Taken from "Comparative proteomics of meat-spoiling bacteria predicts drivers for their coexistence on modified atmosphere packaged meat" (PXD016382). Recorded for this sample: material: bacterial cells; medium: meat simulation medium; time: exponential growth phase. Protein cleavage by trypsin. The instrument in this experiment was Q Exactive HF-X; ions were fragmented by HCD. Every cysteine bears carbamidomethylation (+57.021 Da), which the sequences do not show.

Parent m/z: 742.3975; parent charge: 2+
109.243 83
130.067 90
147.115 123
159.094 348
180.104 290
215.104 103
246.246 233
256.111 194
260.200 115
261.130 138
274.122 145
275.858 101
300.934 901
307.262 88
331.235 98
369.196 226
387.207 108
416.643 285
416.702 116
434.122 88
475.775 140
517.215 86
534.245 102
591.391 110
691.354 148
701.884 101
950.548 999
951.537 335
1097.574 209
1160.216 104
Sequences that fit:
1. WSLM[Oxidation]PFDFLALK 99%
Mods: oxidation on M4 | Molecular formula: C73H106N14O17S | Calculated mass: 1482.7581 Da | Error: +15.0 ppm | Bond coverage: 7 of 11 | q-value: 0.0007 | Protein match: Alpha,alpha-phosphotrehalase (treC, A0AAW9K4P6) | Organism: Carnobacterium maltaromaticum | Precursor neutral mass: 1482.780 Da
Fragment assignments: [(950.55, "y8"), (159.09, "Imm-W"), (369.20, "b3-H2O"), (1097.57, "y9"), (256.11, "b2-H2O"), (691.35, "internal-PFDFLA"), (274.12, "b2"), (475.78, "y8++"), (261.13, "internal-LM[Oxidation]"), (147.12, "y1"), (260.20, "y2"), (591.39, "y5"), (387.21, "b3"), (534.25, "b4"), (331.24, "y3")]